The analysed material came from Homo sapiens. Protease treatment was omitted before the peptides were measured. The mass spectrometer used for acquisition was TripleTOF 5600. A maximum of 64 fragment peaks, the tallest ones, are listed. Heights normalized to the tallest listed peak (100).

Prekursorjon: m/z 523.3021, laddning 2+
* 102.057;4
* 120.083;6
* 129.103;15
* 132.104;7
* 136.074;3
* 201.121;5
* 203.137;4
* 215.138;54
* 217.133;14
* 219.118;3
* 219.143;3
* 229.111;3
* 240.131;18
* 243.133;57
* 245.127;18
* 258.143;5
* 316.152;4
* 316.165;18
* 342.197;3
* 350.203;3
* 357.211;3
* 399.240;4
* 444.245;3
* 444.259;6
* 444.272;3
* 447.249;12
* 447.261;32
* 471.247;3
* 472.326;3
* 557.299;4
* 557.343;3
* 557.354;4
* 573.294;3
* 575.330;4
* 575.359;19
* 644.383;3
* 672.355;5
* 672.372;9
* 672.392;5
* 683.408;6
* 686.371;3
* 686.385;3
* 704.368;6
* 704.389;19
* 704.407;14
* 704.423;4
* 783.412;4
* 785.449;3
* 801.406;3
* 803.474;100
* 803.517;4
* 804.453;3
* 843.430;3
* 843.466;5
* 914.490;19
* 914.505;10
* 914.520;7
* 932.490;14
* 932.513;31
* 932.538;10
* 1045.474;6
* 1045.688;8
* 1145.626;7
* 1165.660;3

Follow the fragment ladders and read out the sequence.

The neutral mass calculated from the precursor m/z 523.3021 and charge 2+ is 1044.590 Da.

y ladder, read from the C-terminal end, beginning with water plus a proton (19.018):
y1 132.104: +113.086 = L/I
y2 203.137: +71.033 = A
y3 350.203: +147.066 = F
y4 447.261: +97.058 = P
y5 575.359: +128.098 = K
y6 704.389: +129.030 = E
y7 803.474: +99.085 = V
y8 932.513: +129.039 = E
Intact peptide (MH+) less the final y ion: 113.08 = L/I

b ladder (N-terminus first), start = proton (1.007):
b2 243.133: +242.126 = a gap that fits E + L/I, or K + N (order open)
b3 342.197: +99.064 = V
b4 471.247: +129.050 = E
b ion 843.466: +372.219 = an unread stretch
b ion 914.505: +71.039 = A
Delta (MH+ - H2O - last b): 113.08 = L/I

The peptide in the match is IEVEKPFAI, at 1044.586 Da by calculation. Note that the steps do not separate L from I.

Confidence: high
Assigned peaks: imm E 102.057; imm F 120.083; y1 132.104; y2 203.137; a2 215.138; b2 243.133; int. PFA 316.165; b3 342.197; y3 350.203; int. KPFA 444.259; y4 447.261; b4 471.247; y5 575.359; y6-H2O 686.385; y6 704.389; y7-H2O 785.449; y7 803.474; b7 843.466; b8 914.505; y8 932.513